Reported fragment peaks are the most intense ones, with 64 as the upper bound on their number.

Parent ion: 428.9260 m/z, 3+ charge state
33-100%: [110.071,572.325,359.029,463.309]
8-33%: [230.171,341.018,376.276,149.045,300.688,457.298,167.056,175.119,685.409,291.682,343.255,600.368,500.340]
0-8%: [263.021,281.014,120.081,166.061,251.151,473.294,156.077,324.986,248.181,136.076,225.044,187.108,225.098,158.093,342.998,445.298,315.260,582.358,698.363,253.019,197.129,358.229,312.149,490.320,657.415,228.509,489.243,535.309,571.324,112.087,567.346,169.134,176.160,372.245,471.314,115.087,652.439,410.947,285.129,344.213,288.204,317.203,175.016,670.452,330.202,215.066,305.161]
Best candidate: (+229.16)-LNDIHSK(+229.16)
Probability: 95%
Mods: a TMT 6/10/11-plex tag on the N-terminus and a TMT 6/10/11-plex tag on K7
Elemental formula: C51[13C]8H99N13[15N]2O16
Theoretical neutral mass: 1283.7603 Da
Mass error: -3.2 ppm
Cleavages seen: 6 of 6
Measured neutral mass: 1283.756 Da
Residues the ladder does not order: none
Assignments: {"110.071": "Imm-H", "225.098": "HS internal", "230.171": "cleaved tag", "251.151": "IH internal", "291.682": "y3-H2O^2+", "300.688": "y3^2+", "315.260": "a1", "343.255": "b1", "376.276": "y1", "445.298": "y2-H2O", "457.298": "b2", "463.309": "y2", "572.325": "b3", "582.358": "y3-H2O", "600.368": "y3", "657.415": "a4", "685.409": "b4"}

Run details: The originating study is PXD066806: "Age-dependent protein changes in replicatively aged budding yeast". Derived from Saccharomyces cerevisiae. The sample: strain: BY4743 (diploid); material: isolated nuclei. The digesting enzyme was trypsin. The instrument was Q Exactive.